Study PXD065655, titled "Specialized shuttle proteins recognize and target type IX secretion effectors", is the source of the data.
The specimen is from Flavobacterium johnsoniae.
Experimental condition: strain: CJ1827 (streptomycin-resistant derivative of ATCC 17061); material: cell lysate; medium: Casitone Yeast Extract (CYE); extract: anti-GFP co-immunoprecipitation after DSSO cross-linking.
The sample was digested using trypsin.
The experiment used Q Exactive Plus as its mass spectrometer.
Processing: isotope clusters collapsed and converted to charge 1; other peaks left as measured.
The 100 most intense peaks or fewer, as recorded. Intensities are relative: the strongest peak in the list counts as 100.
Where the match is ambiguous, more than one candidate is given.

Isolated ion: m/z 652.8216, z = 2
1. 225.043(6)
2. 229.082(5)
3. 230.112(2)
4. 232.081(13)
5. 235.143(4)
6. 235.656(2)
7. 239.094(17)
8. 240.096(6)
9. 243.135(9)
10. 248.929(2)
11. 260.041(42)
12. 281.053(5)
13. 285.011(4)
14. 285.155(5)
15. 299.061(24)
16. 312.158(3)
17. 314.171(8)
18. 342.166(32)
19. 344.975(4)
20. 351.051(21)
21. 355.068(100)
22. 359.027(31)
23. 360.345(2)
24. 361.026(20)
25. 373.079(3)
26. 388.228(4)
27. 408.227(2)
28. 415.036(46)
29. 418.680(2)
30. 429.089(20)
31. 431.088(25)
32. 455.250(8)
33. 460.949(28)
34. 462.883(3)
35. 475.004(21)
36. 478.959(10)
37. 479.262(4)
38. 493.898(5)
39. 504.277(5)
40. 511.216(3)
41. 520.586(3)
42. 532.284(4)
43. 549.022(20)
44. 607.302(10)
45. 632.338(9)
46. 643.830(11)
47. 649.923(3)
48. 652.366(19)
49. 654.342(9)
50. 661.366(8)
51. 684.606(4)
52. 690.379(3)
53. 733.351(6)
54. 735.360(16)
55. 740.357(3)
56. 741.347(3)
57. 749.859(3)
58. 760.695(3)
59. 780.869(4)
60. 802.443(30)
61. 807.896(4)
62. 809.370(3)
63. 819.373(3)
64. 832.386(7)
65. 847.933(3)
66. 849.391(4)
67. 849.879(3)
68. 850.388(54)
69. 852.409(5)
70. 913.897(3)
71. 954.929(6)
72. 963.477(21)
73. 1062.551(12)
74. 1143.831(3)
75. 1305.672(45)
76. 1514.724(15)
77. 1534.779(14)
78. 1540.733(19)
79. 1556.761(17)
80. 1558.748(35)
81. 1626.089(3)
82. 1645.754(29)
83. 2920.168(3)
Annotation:
229.082  b2
314.171  a3
342.166  b3
455.250  b4
607.302  y6
735.360  y8
832.386  y9-18
850.388  y9
963.477  y10
Top candidate: [Formyl]-EALIDGASSQSAK
How sure: 0.40
Alternative assignments: anything else (prob. 0.60)
Measured neutral mass: 1303.629 Da